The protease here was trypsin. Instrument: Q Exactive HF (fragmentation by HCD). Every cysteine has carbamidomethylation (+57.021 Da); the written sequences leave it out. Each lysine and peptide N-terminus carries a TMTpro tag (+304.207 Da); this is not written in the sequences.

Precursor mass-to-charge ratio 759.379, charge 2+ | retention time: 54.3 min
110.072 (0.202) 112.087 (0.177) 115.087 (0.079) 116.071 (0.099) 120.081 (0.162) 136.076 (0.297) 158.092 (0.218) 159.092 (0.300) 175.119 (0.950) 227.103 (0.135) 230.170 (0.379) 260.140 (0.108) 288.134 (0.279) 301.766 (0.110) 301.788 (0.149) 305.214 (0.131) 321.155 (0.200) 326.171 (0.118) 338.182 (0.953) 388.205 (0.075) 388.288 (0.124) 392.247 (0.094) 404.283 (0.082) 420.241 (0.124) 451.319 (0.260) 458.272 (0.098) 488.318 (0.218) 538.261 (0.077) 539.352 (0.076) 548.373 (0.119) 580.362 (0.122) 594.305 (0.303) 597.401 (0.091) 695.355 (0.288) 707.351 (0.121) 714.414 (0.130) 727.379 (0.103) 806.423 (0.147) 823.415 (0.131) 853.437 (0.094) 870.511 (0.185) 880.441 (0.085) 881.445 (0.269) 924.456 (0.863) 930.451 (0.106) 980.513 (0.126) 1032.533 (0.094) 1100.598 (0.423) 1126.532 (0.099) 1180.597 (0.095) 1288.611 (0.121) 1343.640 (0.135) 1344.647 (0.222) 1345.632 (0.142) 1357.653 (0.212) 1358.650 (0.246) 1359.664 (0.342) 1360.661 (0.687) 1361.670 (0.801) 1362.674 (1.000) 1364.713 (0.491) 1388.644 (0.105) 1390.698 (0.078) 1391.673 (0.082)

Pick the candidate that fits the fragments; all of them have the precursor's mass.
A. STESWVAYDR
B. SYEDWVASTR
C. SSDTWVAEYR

Best fit: C
Matching the b and y ions to the spectrum gives 4 for A, 4 for B and 13 for C.

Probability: 99%
Matched peaks:
| m/z | ion |
|---|---|
| 112.087 | imm R-NH3 |
| 136.076 | imm Y |
| 158.092 | y(1)-NH3 |
| 159.092 | imm W |
| 175.119 | y(1) |
| 305.214 | cleaved tag |
| 321.155 | y(2)-NH3 |
| 338.182 | y(2) |
| 392.247 | b(1) |
| 538.261 | y(4) |
| 594.305 | b(3) |
| 695.355 | b(4) |
| 823.415 | y(6) |
| 853.437 | a(5) |
| 881.445 | b(5) |
| 924.456 | y(7) |
| 980.513 | b(6) |
| 1126.532 | y(9) |
| 1180.597 | b(8) |
| 1343.640 | b(9) |